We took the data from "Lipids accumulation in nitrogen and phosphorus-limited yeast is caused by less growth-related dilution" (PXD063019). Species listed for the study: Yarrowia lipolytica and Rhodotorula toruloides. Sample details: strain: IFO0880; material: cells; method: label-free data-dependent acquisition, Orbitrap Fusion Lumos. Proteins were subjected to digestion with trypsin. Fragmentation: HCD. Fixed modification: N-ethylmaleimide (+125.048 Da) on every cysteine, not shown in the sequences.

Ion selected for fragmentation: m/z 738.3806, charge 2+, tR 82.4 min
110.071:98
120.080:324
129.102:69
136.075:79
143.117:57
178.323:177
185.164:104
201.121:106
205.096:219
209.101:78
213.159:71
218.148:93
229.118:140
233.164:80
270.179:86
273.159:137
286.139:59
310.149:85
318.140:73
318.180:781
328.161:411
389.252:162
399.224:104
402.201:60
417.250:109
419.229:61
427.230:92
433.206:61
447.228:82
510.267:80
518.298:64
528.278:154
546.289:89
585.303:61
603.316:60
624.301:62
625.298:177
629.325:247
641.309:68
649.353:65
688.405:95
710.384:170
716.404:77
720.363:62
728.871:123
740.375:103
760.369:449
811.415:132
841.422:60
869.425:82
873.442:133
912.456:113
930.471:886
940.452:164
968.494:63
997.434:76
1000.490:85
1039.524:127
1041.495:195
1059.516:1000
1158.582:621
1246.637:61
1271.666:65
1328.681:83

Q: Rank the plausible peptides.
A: FGIVEGLMTTVHAT (confidence 0.99)

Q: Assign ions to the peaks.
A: 110.07 [H immonium] | 120.08 [F immonium] | 185.16 [int(IV-CO)] | 201.12 [int(TV)] | 205.10 [b2] | 209.10 [int(HA)] | 213.16 [int(IV)] | 229.12 [int(VE)] | 270.18 [int(GIV)] | 286.14 [int(VEG)] | 310.15 [y3-H2O] | 318.18 [b3] | 328.16 [y3] | 389.25 [a4] | 399.22 [int(GIVE)] | 417.25 [b4] | 427.23 [y4] | 447.23 [int(LMTT)] | 510.27 [y5-H2O] | 518.30 [a5] | 528.28 [y5] | 546.29 [b5] | 585.30 [b6-H2O] | 603.32 [b6] | 629.33 [y6] | 688.41 [a7] | 716.40 [b7] | 760.37 [y7] | 873.44 [y8] | 912.46 [y9-H2O] | 930.47 [y9] | 1041.50 [y10-H2O] | 1059.52 [y10] | 1158.58 [y11] | 1271.67 [y12] | 1328.68 [y13]

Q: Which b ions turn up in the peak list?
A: b2, b3, b4, b5, b6 and b7.

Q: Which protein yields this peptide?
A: Glyceraldehyde-3-phosphate dehydrogenase (Rt10032_c15g5469, A0A511KM39, Rhodotorula toruloides), residues 195 to 208 (not unique: other genes encoding it, 1).

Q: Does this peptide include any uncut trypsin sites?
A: Zero.